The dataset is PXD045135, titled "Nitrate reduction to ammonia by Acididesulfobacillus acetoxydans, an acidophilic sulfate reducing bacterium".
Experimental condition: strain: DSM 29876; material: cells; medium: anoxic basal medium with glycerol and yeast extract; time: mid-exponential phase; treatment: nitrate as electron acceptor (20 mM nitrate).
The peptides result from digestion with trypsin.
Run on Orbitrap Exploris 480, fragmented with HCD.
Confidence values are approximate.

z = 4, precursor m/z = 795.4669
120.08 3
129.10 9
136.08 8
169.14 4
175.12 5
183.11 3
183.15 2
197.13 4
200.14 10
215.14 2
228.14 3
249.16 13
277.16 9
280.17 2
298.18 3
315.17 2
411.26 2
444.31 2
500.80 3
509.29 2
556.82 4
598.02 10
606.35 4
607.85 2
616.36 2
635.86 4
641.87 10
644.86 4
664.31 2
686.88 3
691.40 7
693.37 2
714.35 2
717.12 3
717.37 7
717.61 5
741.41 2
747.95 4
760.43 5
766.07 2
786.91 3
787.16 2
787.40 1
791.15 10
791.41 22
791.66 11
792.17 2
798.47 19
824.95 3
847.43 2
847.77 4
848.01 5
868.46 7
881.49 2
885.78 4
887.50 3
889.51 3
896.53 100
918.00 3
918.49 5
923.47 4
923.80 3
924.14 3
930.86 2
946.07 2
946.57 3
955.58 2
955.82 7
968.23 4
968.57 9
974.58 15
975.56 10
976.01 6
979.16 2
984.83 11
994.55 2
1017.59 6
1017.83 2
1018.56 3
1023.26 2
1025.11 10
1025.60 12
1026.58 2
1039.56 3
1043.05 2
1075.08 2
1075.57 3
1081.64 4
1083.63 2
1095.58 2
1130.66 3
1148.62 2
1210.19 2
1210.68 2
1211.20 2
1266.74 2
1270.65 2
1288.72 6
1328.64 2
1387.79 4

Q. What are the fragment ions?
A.
* 896.53 = y(17)++
* 798.47 = y(15)++
* 974.58 = y(19)++
* 249.16 = a(2)+
* 1025.60 = b(19)-NH3++
* 641.87 = y(12)++
* 598.02 = y(17)+++
* 1025.11 = y(20)++
* 277.16 = b(2)+
* 968.57 = y(27)+++ isotope
* 136.08 = immonium Y
* 691.40 = y(13)++
* 1288.72 = b(11)+
* 175.12 = y(1)+
* 848.01 = y(16)++
* 556.82 = y(10)++
* 606.35 = y(11)++
* 747.95 = y(14)++
* 644.86 = b(11)++
* 197.13 = internal-VP
* 1387.79 = b(12)+
* 635.86 = b(11)-H2O++
* 169.14 = internal-VP-CO
* 968.23 = y(27)+++
* 1081.64 = y(21)++
* 228.14 = internal-AVG
* 946.57 = y(18)++ isotope
* 298.18 = internal-PVT
* 889.51 = b(7)+
* 1130.66 = b(9)+
* 946.07 = y(18)++
* 1210.19 = y(23)++
* 215.14 = internal-LT
* 509.29 = b(8)++
* 616.36 = b(10)++
* 1095.58 = y(10)-NH3+
* 411.26 = internal-PVTL
* 607.85 = b(10)-NH3++
* 280.17 = internal-PVT-H2O
* 1266.74 = y(24)++

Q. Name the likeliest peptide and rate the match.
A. LYIEKIEQLTGVPVTLVAVGPGREQTIVR
P(correct): 0.99

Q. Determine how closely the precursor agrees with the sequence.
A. The theoretical value, m/z 795.4604, yields a relative error of +8.2 ppm.

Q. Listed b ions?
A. b2, b7, b8, b9, b10, b11 and b12.

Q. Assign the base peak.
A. The ion y(17)++ accounts for m/z 896.53: the last 17 residues (PVTLVAVGPGREQTIVR), charge 2+.

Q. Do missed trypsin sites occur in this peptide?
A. No cut occurred after K5 and R23, so the count is 2.